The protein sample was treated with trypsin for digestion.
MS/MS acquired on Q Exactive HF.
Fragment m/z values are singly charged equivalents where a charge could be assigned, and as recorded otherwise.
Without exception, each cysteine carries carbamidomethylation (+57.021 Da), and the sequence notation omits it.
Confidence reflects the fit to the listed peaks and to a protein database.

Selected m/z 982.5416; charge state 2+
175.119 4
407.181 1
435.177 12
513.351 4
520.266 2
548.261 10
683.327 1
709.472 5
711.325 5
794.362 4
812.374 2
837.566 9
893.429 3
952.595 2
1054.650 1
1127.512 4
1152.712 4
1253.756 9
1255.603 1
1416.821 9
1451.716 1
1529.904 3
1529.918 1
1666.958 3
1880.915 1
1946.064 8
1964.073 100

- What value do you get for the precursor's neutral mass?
  1963.069 Da, which is the difference m/z − 1.00728 multiplied by 2.

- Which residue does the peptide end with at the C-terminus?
  Arginine (R).

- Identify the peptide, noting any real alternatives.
  (-17.03)-QWHLYTVTDKPVPIKR (near certain, 99%)

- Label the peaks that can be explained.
  y1	175.12
a3	407.18
b3	435.18
y4	513.35
a4	520.27
b4	548.26
a5	683.33
y6	709.47
b5	711.33
b6-H2O	794.36
b6	812.37
y7	837.57
b7-H2O	893.43
y8	952.60
b9	1127.51
y10	1152.71
y11	1253.76
b10	1255.60
y12	1416.82
y13	1529.90
y14	1666.96
prec	1964.07